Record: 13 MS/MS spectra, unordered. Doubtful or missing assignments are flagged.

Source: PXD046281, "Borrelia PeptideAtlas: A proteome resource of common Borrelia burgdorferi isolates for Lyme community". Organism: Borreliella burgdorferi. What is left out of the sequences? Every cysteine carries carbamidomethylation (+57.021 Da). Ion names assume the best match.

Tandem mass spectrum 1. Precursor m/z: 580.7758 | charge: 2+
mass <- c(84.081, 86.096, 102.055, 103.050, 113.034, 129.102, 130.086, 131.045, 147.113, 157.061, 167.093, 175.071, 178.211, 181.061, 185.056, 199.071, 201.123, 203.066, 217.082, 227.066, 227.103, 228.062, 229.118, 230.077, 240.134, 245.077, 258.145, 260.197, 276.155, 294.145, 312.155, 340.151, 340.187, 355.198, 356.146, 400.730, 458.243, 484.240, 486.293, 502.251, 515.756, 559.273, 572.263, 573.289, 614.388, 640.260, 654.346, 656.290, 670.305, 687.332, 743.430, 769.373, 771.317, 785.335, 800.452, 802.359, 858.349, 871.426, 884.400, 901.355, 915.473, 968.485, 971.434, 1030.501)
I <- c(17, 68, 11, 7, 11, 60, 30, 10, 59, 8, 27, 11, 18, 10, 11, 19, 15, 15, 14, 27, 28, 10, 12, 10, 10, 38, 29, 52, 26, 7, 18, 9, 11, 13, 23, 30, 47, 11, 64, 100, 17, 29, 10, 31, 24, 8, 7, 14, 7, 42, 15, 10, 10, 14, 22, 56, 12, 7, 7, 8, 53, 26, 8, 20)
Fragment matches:
| m/z | ion |
|---|---|
| 147.113 | y1 +K |
| 260.197 | y2 +I |
| 486.293 | y4 +PE |
| 614.388 | y5 +K |
| 743.430 | y6 +E |
| 800.452 | y7 +G |
| 400.730 | y7++ |
| 915.473 | y8 +N[Deamidated] |
| 458.243 | y8++ |
| 1030.501 | y9 +D |
| 515.756 | y9++ |
| 245.077 | b2 +[Acetyl]-SD |
| 771.317 | b7 |
| 129.102 | y1-H2O |
| 130.086 | y1-NH3 |
| 227.066 | b2-H2O |
| 102.055 | a1 |
| 217.082 | a2 |
| 227.103 | int(PE) |
| 240.134 | int(EK-H2O) |
| 258.145 | int(EK) |
| 340.187 | int(PEI) |
| 355.198 | int(EKP) |
| 484.240 | int(EKPE) |
| 84.081 | imm(K-NH3) |
| 86.096 | imm(L/I) |
Leading candidate: [Acetyl]-SDN[Deamidated]GEKPEIK isolated at M+1
Reliability: 90%
Neutral mass: 1159.537 Da (M+1 peak)
Order taken from the database: none

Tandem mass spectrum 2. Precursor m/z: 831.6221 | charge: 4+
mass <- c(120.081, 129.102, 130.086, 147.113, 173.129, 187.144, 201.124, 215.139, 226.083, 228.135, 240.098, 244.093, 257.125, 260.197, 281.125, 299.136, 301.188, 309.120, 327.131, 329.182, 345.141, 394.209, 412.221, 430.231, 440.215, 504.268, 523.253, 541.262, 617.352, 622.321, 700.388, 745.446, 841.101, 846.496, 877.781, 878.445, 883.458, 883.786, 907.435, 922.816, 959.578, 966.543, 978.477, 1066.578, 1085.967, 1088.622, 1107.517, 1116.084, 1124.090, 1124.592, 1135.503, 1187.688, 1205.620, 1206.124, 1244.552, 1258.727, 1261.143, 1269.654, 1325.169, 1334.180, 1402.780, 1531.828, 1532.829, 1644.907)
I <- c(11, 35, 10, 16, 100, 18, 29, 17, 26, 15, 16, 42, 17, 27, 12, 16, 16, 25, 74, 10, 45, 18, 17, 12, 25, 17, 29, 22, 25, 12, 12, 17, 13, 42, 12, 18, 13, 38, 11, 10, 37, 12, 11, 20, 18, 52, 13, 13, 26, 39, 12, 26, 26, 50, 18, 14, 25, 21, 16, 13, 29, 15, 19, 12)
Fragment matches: none made
Leading candidate: no peptide assigned
Neutral mass: 3322.459 Da

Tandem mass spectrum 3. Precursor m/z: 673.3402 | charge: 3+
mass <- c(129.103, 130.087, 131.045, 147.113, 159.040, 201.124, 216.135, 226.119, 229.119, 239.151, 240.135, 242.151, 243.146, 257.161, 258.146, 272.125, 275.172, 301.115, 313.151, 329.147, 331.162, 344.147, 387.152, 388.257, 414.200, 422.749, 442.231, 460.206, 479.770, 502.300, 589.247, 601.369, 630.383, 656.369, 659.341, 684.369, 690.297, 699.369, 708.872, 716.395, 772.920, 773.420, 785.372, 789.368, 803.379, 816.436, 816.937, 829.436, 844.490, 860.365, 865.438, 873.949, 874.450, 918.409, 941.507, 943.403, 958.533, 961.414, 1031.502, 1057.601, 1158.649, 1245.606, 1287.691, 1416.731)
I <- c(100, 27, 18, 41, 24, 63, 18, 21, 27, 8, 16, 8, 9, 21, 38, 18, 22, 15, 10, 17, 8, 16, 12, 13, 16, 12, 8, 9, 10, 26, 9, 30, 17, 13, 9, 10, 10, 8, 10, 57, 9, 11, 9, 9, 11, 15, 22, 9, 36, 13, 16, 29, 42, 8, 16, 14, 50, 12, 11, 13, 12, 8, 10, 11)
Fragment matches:
| m/z | ion |
|---|---|
| 147.113 | y1 +K |
| 275.172 | y2 +Q |
| 388.257 | y3 +L |
| 502.300 | y4 +N |
| 601.369 | y5 +V |
| 716.395 | y6 +D |
| 844.490 | y7 +K |
| 422.749 | y7++ |
| 958.533 | y8 +N |
| 479.770 | y8++ |
| 1057.601 | y9 +V |
| 1158.649 | y10 +T |
| 1287.691 | y11 +E |
| 1416.731 | y12 +E |
| 708.872 | y12++ |
| 772.920 | y13++ +K |
| 816.436 | y14++ +S |
| 873.949 | y15++ +D |
| 129.103 | y1-H2O |
| 130.087 | y1-NH3 |
| 257.161 | y2-H2O |
| 258.146 | y2-NH3 |
| 699.369 | y6-NH3 |
| 941.507 | y8-NH3 |
| 865.438 | y15-NH3++ |
| 201.124 | int(TV) |
| 216.135 | int(SK) |
| 229.119 | int(ID) |
| 242.151 | int(LQ) |
| 243.146 | int(NK) |
| 313.151 | int(DSK-H2O) |
| 329.147 | int(DVN) |
| 331.162 | int(DSK) |
| 442.231 | int(DVNL) |
| 460.206 | int(DSKE) |
| 773.420 | y13++ isotope |
| 816.937 | y14++ isotope |
| 874.450 | y15++ isotope |
Leading candidate: [Acetyl]-DIDSKEETVNKDVNLQK isolated at M+1
Reliability: 99%
Neutral mass: 2016.999 Da (M+1 peak)
Order taken from the database: D1-I2

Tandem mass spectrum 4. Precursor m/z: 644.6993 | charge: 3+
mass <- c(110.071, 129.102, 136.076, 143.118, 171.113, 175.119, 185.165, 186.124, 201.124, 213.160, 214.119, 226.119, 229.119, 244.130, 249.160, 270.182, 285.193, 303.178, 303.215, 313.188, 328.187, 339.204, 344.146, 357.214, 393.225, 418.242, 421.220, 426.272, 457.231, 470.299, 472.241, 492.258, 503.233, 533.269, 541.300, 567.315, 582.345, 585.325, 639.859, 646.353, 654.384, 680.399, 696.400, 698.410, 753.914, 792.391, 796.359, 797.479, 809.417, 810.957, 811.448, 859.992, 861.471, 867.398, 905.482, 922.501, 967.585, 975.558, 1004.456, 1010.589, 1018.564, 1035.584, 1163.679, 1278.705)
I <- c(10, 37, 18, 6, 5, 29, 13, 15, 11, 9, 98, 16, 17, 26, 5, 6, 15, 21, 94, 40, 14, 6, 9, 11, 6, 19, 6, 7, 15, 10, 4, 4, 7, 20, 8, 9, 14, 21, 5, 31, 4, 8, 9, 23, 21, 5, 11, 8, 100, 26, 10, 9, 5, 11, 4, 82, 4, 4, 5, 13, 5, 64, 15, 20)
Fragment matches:
| m/z | ion |
|---|---|
| 175.119 | y1 +R |
| 303.215 | y2 +K |
| 418.242 | y3 +D |
| 533.269 | y4 +D |
| 646.353 | y5 +L |
| 809.417 | y6 +Y |
| 922.501 | y7 +I |
| 1035.584 | y8 +L |
| 1163.679 | y9 +K |
| 582.345 | y9++ |
| 1278.705 | y10 +D |
| 639.859 | y10++ |
| 696.400 | y11++ +I |
| 753.914 | y12++ +D |
| 859.992 | y14++ +VL |
| 792.391 | y6-NH3 |
| 905.482 | y7-NH3 |
| 1018.564 | y8-NH3 |
| 185.165 | int(LV-CO) |
| 201.124 | int(LD-CO) |
| 213.160 | int(LV) |
| 229.119 | int(LD) |
| 244.130 | int(DK) |
| 328.187 | int(VLD) |
| 344.146 | int(DID) |
| 357.214 | int(IDK) |
| 457.231 | int(LDID) |
| 470.299 | int(IDKL) |
| 472.241 | int(DIDK) |
| 136.076 | imm(Y) |
Leading candidate: [Acetyl]-GLVLDIDKLIYLDDKR isolated at M+1
Reliability: 99%
Neutral mass: 1931.076 Da (M+1 peak)
Order taken from the database: G1-L2, V3-L4

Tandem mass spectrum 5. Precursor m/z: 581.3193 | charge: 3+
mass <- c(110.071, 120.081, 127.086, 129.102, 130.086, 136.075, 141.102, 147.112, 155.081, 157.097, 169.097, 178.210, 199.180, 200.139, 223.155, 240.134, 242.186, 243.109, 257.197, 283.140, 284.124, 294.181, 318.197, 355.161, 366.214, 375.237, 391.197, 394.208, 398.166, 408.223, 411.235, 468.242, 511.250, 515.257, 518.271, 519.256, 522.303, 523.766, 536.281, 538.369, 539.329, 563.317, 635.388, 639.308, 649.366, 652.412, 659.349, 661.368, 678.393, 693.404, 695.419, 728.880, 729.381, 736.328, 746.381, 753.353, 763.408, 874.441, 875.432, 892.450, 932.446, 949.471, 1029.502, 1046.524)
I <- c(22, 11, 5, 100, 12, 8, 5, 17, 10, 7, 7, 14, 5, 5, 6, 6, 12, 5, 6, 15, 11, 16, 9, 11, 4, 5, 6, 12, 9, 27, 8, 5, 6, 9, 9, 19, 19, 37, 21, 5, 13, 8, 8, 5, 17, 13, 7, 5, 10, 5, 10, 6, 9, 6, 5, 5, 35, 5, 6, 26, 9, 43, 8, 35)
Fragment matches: none made
Leading candidate: unidentified
Neutral mass: 1740.936 Da

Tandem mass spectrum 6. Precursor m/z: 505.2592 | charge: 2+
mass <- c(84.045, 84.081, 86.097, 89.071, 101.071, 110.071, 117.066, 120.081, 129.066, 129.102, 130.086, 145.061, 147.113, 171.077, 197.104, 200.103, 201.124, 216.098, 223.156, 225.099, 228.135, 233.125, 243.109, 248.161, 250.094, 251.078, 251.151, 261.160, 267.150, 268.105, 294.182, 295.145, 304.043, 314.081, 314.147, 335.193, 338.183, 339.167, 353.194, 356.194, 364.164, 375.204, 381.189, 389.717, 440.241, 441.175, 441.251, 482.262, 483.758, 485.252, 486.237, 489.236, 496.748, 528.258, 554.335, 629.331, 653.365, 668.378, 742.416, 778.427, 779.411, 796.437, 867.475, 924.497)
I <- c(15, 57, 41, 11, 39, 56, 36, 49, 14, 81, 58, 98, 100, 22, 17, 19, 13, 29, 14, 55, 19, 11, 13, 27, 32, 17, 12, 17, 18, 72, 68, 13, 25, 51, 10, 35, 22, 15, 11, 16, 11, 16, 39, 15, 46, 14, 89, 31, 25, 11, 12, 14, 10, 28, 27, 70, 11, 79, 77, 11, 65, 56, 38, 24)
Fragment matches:
| m/z | ion |
|---|---|
| 147.113 | y1 +K |
| 248.161 | y2 +T |
| 335.193 | y3 +S |
| 482.262 | y4 +F |
| 629.331 | y5 +F |
| 742.416 | y6 +I |
| 440.241 | y7++ +H |
| 381.189 | b6++ |
| 129.102 | y1-H2O |
| 130.086 | y1-NH3 |
| 84.081 | imm(K-NH3) |
| 86.097 | imm(L/I) |
| 110.071 | imm(H) |
| 120.081 | imm(F) |
Leading candidate: [Acetyl]-SHIFFSTK isolated at M+1
Reliability: 90%
Neutral mass: 1008.504 Da (M+1 peak)
Order taken from the database: none

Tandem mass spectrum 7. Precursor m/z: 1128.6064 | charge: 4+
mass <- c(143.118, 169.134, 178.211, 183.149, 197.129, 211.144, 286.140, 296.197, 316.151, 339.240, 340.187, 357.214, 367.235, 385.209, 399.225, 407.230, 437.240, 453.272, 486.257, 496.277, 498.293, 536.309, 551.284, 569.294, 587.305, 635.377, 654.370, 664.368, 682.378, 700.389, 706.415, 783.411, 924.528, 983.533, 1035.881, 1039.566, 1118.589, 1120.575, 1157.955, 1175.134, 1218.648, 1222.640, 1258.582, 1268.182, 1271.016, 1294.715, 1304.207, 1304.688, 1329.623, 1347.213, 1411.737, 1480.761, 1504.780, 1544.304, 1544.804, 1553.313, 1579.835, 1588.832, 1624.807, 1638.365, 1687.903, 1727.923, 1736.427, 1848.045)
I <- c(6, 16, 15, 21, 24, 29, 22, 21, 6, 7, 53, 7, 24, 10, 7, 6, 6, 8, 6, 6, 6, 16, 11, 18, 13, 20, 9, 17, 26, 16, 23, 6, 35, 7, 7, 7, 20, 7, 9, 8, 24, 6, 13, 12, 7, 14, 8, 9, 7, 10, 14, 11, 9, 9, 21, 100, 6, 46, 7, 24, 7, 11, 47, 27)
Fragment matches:
| m/z | ion |
|---|---|
| 654.370 | y5 |
| 783.411 | y6 +E |
| 983.533 | y8 +SI |
| 1294.715 | y11 +PTI |
| 1848.045 | y16 |
| 924.528 | y16++ |
| 1118.589 | y20++ |
| 1175.134 | y21++ +L |
| 1218.648 | y22++ +S |
| 1268.182 | y23++ +V |
| 1347.213 | y25++ +SA |
| 1411.737 | y26++ +E |
| 1504.780 | y28++ +SV |
| 1553.313 | y29++ +P |
| 1035.881 | y29+++ |
| 1588.832 | y30++ +A |
| 1638.365 | y31++ +V |
| 1687.903 | y32++ +V |
| 1736.427 | y33++ +P |
| 1157.955 | y33+++ |
| 1271.016 | y36+++ +PLE |
| 286.140 | b3 +GLD |
| 385.209 | b4 +V |
| 486.257 | b5 +T |
| 587.305 | b6 +T |
| 700.389 | b7 +L |
| 1039.566 | b10 +PLE |
| 1544.304 | y29-H2O++ |
| 1544.804 | y29-NH3++ |
| 1579.835 | y30-H2O++ |
| 1727.923 | y33-NH3++ |
| 569.294 | b6-H2O |
| 682.378 | b7-H2O |
| 143.118 | a2 |
| 357.214 | a4 |
| 169.134 | int(PV-CO) |
| 183.149 | int(LP-CO) |
| 197.129 | int(PV) |
| 211.144 | int(LP) |
| 296.197 | int(PVV) |
| 316.151 | int(DVT) |
| 340.187 | int(PLE) |
| 367.235 | int(PVVA) |
| 399.225 | int(PTIS) |
| 437.240 | int(PLEP) |
| 453.272 | int(LPLE) |
| 536.309 | int(PLEPV) |
| 635.377 | int(PLEPVV) |
Leading candidate: GLDVTTLPLEPVVAPSVESAVSLGESN[Deamidated]NRIGIPTISIEHNQKK isolated at M+1
Reliability: 95%
Neutral mass: 4510.396 Da (M+1 peak)
Order taken from the database: G1-D3, P8-E10, S16-V17, S19-A20, G24-N27, N28-I32, P33-I35, S36-I37, H39-K43

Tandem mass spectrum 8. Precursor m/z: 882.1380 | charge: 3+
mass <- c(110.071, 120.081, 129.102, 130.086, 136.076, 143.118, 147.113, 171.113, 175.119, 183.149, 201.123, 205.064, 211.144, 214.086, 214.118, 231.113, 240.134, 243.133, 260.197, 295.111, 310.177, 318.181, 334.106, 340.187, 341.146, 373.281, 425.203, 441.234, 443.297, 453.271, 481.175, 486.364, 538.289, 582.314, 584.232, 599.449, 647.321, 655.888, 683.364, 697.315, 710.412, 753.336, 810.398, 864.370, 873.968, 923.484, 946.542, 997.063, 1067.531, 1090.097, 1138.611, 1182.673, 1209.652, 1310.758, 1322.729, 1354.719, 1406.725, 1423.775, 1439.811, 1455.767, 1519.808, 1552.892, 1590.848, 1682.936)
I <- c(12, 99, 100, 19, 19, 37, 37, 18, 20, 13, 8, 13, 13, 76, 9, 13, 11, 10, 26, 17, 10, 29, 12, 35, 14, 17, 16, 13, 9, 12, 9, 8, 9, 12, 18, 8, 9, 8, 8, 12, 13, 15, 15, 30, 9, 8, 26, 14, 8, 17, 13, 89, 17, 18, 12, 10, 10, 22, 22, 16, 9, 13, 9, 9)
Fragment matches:
| m/z | ion |
|---|---|
| 147.113 | y1 +K |
| 260.197 | y2 +L |
| 373.281 | y3 +L |
| 486.364 | y4 +I |
| 599.449 | y5 +I |
| 1182.673 | y10 |
| 1310.758 | y11 +K |
| 655.888 | y11++ |
| 1439.811 | y12 +E |
| 1552.892 | y13 +I |
| 946.542 | y16++ +PIE |
| 997.063 | y17++ +T |
| 1090.097 | y19++ +GE |
| 171.113 | b2 +GI |
| 318.181 | b3 +F |
| 129.102 | y1-H2O |
| 130.086 | y1-NH3 |
| 143.118 | a2 |
| 183.149 | int(PI-CO) |
| 205.064 | int(M[Oxidation]G) |
| 211.144 | int(PI) |
| 243.133 | int(IE) |
| 295.111 | int(FM[Oxidation]) |
| 334.106 | int(M[Oxidation]GE) |
| 340.187 | int(PIE) |
| 341.146 | int(PEN) |
| 441.234 | int(ETPI) |
| 453.271 | int(PIEI) |
| 481.175 | int(FM[Oxidation]GE) |
| 582.314 | int(PIEIE) |
| 584.232 | int(PENQD) |
| 697.315 | int(PENQDI) |
| 710.412 | int(PIEIEK) |
| 120.081 | imm(F) |
Leading candidate: GIFM[Oxidation]GETPIEIEKPENQDIILLK isolated at M+1
Reliability: 99%
Neutral mass: 2643.392 Da (M+1 peak)
Order taken from the database: G1-I2, G5-E6, P8-E10, P14-D18

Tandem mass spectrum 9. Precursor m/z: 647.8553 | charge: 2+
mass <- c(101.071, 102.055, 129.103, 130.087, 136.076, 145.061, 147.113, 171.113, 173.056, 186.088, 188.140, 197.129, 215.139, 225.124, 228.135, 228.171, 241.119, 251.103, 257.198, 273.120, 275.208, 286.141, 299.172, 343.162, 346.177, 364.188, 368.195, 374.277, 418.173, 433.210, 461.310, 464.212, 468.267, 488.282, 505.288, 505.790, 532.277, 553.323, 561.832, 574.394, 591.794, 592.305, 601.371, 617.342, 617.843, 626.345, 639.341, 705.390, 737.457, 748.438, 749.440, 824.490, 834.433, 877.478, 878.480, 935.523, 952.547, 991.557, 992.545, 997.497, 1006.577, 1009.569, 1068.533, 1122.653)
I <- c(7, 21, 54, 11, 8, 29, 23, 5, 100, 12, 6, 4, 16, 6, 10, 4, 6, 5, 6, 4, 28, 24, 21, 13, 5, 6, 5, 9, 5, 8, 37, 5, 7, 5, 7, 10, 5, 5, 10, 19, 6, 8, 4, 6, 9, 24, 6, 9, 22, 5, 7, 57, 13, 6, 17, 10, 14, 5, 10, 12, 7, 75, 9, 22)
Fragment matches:
| m/z | ion |
|---|---|
| 147.113 | y1 +K |
| 275.208 | y2 +K |
| 374.277 | y3 +V |
| 461.310 | y4 +S |
| 574.394 | y5 +I |
| 737.457 | y6 +Y |
| 824.490 | y7 +S |
| 952.547 | y8 +Q |
| 1009.569 | y9 +G |
| 505.288 | y9++ |
| 1122.653 | y10 +L |
| 561.832 | y10++ |
| 129.103 | y1-H2O |
| 130.087 | y1-NH3 |
| 257.198 | y2-H2O |
| 935.523 | y8-NH3 |
| 468.267 | y8-NH3++ |
| 991.557 | y9-H2O |
| 992.545 | y9-NH3 |
| 553.323 | y10-NH3++ |
| 171.113 | int(LG) |
| 186.088 | int(GQ) |
| 228.171 | int(VK) |
| 251.103 | int(SY) |
| 273.120 | int(GQS) |
| 299.172 | int(LGQ) |
| 346.177 | int(SYI-H2O) |
| 364.188 | int(SYI) |
| 101.071 | imm(Q) |
| 102.055 | imm(E) |
| 136.076 | imm(Y) |
| 505.790 | y9++ isotope |
Leading candidate: [Acetyl]-ELGQSYISVKK isolated at M+1
Reliability: 99%
Neutral mass: 1293.696 Da (M+1 peak)
Order taken from the database: none

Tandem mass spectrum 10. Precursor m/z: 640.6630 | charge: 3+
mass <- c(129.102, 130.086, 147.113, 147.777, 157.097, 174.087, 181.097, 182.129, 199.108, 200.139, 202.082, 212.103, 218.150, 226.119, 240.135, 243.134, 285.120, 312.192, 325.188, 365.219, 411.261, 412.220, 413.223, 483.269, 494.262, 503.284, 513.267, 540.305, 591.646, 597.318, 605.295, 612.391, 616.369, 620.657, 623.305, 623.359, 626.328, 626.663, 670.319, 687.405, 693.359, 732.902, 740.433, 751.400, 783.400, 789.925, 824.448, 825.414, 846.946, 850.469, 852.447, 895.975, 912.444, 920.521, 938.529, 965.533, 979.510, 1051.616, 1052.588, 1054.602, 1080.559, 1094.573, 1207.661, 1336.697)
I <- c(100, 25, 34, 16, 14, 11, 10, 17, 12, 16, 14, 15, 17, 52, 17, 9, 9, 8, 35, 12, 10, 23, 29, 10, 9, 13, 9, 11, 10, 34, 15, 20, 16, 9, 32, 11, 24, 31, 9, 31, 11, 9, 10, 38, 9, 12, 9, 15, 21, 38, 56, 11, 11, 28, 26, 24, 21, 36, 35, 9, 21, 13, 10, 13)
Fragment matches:
| m/z | ion |
|---|---|
| 147.113 | y1 +K |
| 218.150 | y2 +A |
| 365.219 | y3 +F |
| 494.262 | y4 +E |
| 623.305 | y5 +E |
| 751.400 | y6 +K |
| 852.447 | y7 +T |
| 965.533 | y8 +L |
| 483.269 | y8++ |
| 1094.573 | y9 +E |
| 1207.661 | y10 +L |
| 1336.697 | y11 +E |
| 732.902 | y12++ +K |
| 789.925 | y13++ +N |
| 846.946 | y14++ +N |
| 597.318 | y15+++ +P |
| 825.414 | b7 |
| 129.102 | y1-H2O |
| 130.086 | y1-NH3 |
| 200.139 | y2-H2O |
| 605.295 | y5-H2O |
| 199.108 | a2 |
Leading candidate: [Acetyl]-SPNNKELELTKEEFAK isolated at M+1
Reliability: 99%
Neutral mass: 1918.967 Da (M+1 peak)
Order taken from the database: none

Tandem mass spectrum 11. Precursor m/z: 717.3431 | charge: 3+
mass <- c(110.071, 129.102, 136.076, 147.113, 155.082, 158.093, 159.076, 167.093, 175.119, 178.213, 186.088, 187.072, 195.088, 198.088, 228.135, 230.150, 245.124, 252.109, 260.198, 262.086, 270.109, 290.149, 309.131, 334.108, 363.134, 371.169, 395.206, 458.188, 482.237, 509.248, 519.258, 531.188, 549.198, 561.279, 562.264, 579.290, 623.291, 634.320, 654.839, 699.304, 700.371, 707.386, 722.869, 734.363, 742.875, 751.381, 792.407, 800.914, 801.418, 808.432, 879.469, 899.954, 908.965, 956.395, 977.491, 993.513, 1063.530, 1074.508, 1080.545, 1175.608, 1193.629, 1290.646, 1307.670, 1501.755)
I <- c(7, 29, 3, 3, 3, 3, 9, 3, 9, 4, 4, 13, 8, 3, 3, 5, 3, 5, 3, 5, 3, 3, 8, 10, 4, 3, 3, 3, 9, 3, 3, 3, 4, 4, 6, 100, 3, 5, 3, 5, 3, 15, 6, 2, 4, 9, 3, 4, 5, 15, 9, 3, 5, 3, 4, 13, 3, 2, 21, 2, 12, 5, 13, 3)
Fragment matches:
| m/z | ion |
|---|---|
| 175.119 | y1 +R |
| 482.237 | y4 +GYS |
| 579.290 | y5 +P |
| 290.149 | y5++ |
| 707.386 | y6 +K |
| 808.432 | y7 +T |
| 879.469 | y8 +A |
| 993.513 | y9 +N |
| 1080.545 | y10 +S |
| 1193.629 | y11 +L |
| 1307.670 | y12 +N |
| 722.869 | y13++ +H |
| 1501.755 | y14 +G |
| 751.381 | y14++ |
| 800.914 | y15++ +V |
| 187.072 | b2 +DA |
| 334.108 | b3 +M[Oxidation] |
| 549.198 | b5 +NT |
| 956.395 | b9 |
| 158.093 | y1-NH3 |
| 245.124 | y2-NH3 |
| 561.279 | y5-H2O |
| 562.264 | y5-NH3 |
| 1175.608 | y11-H2O |
| 1290.646 | y12-NH3 |
| 792.407 | y15-NH3++ |
| 899.954 | y17-NH3++ |
| 270.109 | b3-CH4SO |
| 531.188 | b5-H2O |
| 159.076 | a2 |
| 155.082 | int(PG) |
| 167.093 | int(GH-CO) |
| 186.088 | int(NA) |
| 195.088 | int(GH) |
| 228.135 | int(NL) |
| 230.150 | int(TK) |
| 252.109 | int(HN) |
| 262.086 | int(M[Oxidation]N) |
| 309.131 | int(GHN) |
| 363.134 | int(M[Oxidation]NT) |
| 395.206 | int(TVGH) |
| 110.071 | imm(H) |
| 136.076 | imm(Y) |
| 801.418 | y15++ isotope |
Leading candidate: DAM[Oxidation]NTVGHNLSNATKPGYSR isolated at M+1
Reliability: 99%
Neutral mass: 2149.007 Da (M+1 peak)
Order taken from the database: D1-A2, N4-T5, G17-S19

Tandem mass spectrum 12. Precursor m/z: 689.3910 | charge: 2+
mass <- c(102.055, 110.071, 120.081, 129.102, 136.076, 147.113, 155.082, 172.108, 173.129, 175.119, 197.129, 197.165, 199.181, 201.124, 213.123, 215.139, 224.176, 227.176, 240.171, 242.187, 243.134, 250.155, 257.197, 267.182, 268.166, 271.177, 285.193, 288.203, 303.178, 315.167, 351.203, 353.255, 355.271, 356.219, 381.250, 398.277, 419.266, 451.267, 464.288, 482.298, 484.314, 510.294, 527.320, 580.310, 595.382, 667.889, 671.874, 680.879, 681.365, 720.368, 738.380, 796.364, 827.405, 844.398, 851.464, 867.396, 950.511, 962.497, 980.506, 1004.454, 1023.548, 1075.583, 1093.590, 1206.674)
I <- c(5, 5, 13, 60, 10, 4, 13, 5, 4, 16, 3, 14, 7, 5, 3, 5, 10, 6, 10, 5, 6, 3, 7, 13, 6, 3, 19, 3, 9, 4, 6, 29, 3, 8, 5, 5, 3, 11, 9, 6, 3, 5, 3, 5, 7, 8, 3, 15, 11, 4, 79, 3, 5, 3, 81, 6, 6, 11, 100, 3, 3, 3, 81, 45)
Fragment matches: none made
Leading candidate: unassigned
Neutral mass: 1376.767 Da

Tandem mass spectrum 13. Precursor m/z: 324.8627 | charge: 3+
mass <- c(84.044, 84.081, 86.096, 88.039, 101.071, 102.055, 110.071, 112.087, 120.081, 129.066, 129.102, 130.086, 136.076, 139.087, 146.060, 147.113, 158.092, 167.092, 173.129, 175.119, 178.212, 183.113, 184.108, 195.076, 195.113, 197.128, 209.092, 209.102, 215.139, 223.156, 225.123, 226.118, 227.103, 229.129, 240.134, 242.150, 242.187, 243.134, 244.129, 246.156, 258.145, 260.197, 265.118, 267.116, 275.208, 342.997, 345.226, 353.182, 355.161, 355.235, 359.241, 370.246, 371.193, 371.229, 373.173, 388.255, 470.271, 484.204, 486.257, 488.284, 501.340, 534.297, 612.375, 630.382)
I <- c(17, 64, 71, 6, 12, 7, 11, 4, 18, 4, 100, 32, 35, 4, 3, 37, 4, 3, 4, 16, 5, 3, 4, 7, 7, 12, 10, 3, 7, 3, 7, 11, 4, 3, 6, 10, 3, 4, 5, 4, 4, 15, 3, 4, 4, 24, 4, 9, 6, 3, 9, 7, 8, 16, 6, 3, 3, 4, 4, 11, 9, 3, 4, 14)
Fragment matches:
| m/z | ion |
|---|---|
| 147.113 | y1 +K |
| 260.197 | y2 +L |
| 258.145 | b2 +KE |
| 371.229 | b3 +L |
| 486.257 | b4 +N[Deamidated] |
| 129.102 | y1-H2O |
| 130.086 | y1-NH3 |
| 242.187 | y2-H2O |
| 240.134 | b2-H2O |
| 84.044 | imm(E-H2O) |
| 84.081 | imm(K-NH3) |
| 86.096 | imm(L/I) |
| 102.055 | imm(E) |
Leading candidate: KELN[Deamidated]NILK
Reliability: 75%
Close rivals: KELNN[Deamidated]ILK (prob. 20%)
The fragments leave the site open.
Neutral mass: 971.566 Da